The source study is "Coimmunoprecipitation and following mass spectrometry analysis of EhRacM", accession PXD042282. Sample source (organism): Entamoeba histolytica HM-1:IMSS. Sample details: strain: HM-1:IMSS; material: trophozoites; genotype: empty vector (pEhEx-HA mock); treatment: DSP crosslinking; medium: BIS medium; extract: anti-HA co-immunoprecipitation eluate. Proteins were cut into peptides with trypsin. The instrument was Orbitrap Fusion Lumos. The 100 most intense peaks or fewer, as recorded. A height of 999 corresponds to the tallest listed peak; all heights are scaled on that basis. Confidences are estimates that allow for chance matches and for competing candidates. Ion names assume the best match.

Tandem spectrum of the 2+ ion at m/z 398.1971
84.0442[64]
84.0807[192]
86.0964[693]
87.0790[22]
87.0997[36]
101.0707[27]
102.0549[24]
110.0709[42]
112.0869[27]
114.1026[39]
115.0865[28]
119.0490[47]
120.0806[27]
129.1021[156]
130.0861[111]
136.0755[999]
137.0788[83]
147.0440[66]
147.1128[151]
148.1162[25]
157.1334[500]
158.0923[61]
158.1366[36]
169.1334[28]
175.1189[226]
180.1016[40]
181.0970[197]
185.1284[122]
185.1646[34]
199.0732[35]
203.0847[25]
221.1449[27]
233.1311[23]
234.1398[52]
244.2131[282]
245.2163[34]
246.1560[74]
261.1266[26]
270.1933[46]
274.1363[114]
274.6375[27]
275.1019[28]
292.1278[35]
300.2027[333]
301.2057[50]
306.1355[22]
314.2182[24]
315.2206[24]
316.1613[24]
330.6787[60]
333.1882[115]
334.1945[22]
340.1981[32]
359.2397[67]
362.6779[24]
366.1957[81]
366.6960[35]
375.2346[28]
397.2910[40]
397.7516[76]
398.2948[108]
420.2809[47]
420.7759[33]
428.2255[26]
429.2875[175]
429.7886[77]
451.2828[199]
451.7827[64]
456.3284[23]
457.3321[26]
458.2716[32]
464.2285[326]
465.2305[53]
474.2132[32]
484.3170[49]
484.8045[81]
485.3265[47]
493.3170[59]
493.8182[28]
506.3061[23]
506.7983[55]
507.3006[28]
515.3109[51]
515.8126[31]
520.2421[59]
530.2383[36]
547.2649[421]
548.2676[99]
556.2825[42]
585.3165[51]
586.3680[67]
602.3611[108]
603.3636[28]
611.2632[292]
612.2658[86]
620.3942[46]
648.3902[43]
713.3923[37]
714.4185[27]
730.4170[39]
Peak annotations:
86.0964  imm L/I
87.0997  imm L/I 13C
112.0869  imm R-NH3
157.1334  a2+
158.0923  y1-NH3+
158.1366  a2+ 13C
175.1189  y1+
185.1284  b2+
246.1560  y2+
274.1363  y5-CH4SO++
274.6375  y5-CH4SO++ 13C
306.1355  y5++
316.1613  y3-NH3+
330.6787  y6-CH4SO++
333.1882  y3+
334.1945  y3+ 13C
362.6779  y6++
366.1957  prec-CH4SO++
366.6960  prec-CH4SO++ 13C
464.2285  y4+
465.2305  y4+ 13C
547.2649  y5-CH4SO+
548.2676  y5-CH4SO+ 13C
611.2632  y5+
612.2658  y5+ 13C
Peptide: ALM[Oxidation]MSAR
Assignment confidence: 99%
Other possibilities: none
Modified residues: oxidation on M3
Calculated monoisotopic mass: 794.3779 Da
Mass error: +2.2 ppm
Explained intensity: 39%
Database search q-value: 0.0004
Protein match: 60S ribosomal protein L26, putative (EHI_152570, C4LSU3)
Location: 27-33
Precursor neutral mass: 794.380 Da
Residues whose order the peaks leave open: none